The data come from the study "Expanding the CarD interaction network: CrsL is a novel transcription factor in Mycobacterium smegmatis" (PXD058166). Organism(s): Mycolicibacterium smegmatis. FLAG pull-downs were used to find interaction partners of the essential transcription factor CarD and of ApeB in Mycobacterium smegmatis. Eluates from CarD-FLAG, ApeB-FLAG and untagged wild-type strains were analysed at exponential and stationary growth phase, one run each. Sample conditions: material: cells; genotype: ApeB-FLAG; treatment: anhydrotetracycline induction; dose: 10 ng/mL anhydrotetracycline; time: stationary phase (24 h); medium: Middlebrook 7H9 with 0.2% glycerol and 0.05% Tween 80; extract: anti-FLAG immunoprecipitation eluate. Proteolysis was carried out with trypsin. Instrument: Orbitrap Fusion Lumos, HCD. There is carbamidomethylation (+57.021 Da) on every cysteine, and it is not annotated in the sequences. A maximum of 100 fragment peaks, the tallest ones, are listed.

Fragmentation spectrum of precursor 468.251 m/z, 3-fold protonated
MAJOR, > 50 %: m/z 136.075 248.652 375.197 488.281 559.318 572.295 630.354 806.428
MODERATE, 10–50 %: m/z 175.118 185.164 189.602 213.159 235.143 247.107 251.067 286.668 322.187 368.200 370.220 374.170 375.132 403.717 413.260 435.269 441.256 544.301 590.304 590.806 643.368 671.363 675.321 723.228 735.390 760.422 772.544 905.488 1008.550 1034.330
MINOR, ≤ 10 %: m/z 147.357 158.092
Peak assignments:
158.092  y1-NH3
175.118  y1
185.164  a2
213.159  b2
375.132  internal AGMD
375.197  y3
488.281  y4
559.318  y5
630.354  y6
What it could be:
1. VLAGMDSVAALAER (0.90)
Mods: none | Molecular formula: C59H103N17O20S | Theoretical neutral mass: 1401.7286 Da | Explained intensity: 29% | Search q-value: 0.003 | Source protein: Glutamine--fructose-6-phosphate aminotransferase [isomerizing] (glmS, O68956) | Protein's organism: Mycolicibacterium smegmatis | Precursor neutral mass: 1401.731 Da
Probably co-isolated: VRNAMVQYVAYHLFR, charge 4, m/z 467.50; its peaks: y2 322.187, b3 370.220, y3 435.269, b4 441.256, b5 572.295, b6 671.363, y5 735.390, y6 806.428